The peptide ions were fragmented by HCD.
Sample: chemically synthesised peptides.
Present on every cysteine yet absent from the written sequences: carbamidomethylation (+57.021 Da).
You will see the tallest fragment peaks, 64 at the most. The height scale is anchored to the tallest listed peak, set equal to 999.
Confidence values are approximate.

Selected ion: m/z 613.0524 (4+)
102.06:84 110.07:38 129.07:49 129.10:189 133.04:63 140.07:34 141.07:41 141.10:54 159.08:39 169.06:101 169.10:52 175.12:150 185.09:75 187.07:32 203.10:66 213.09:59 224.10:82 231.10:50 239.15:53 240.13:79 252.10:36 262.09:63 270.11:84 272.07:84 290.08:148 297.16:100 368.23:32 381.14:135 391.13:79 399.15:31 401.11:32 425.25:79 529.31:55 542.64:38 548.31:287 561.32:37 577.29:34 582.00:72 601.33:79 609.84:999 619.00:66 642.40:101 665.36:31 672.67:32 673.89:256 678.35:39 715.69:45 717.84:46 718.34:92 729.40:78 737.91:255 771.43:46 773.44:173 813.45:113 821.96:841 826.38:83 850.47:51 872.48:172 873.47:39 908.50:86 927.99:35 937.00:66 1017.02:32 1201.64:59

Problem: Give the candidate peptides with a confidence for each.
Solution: EGTECETPAQKPGRHELGSPLR
Certainty: 0.99

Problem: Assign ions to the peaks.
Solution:
ion	m/z
y1	175.12
y5	529.31
y6	642.40
y7	771.43
y8	908.50
y10++	561.32
y11++	609.84
y12++	673.89
y13++	737.91
y14++	773.44
y15++	821.96
y15+++	548.31
y16++	872.48
y16+++	582.00
y17++	937.00
y18++	1017.02
y18+++	678.35
b2	187.07
y3-NH3	368.23
y11-NH3	1201.64
y11-NH3++	601.33
y13-NH3++	729.40
y15-NH3++	813.45
y17-H2O++	927.99
b2-H2O	169.06
b3-H2O	270.11
b4-H2O	399.15
a1	102.06
a2	159.08
int PA-CO	141.10
int PA	169.10
int SP	185.09
int TE-CO	203.10
int TE-H2O	213.09
int TE	231.10
int EC-CO	262.09
int EC-H2O	272.07
int EC	290.08
int PAQ	297.16
int TEC	391.13
int PAQK	425.25
int PGRHE	577.29
immonium H	110.07
immonium C(cam)	133.04

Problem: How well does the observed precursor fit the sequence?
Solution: m/z calculated: 613.0527. Resulting error: -0.4 ppm.

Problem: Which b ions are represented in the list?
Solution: b2.